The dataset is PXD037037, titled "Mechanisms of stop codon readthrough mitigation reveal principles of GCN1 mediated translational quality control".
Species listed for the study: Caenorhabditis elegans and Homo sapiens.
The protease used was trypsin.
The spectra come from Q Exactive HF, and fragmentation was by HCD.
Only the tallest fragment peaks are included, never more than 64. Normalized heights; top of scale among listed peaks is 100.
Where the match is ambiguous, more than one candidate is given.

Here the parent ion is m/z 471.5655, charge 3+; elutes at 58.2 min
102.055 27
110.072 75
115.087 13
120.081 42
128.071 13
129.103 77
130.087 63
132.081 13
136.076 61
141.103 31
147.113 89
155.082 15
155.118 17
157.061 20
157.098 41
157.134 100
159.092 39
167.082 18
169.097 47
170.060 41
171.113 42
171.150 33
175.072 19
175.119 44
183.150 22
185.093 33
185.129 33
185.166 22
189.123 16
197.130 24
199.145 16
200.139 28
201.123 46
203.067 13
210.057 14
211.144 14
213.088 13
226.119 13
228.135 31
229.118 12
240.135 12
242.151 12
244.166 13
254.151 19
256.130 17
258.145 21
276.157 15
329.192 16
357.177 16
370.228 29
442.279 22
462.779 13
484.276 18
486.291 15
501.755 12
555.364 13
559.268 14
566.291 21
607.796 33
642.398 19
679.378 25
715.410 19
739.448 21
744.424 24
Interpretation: TPPDGEHLEVYR, 0.99
Modifications: none
Mass error: +1.0 ppm
Intensity explained: 20%
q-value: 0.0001
Observed mass: 1411.675 Da
Order not shown by the fragments: T1-P2, G5-H7, E9-Y11
Peaks accounted for:
imm. E	102.055
imm. H	110.072
imm. Y	136.076
a2	171.113
y1	175.119
y8^2	501.755
y9^2	559.268
y4	566.291
y10^2	607.796
y5	679.378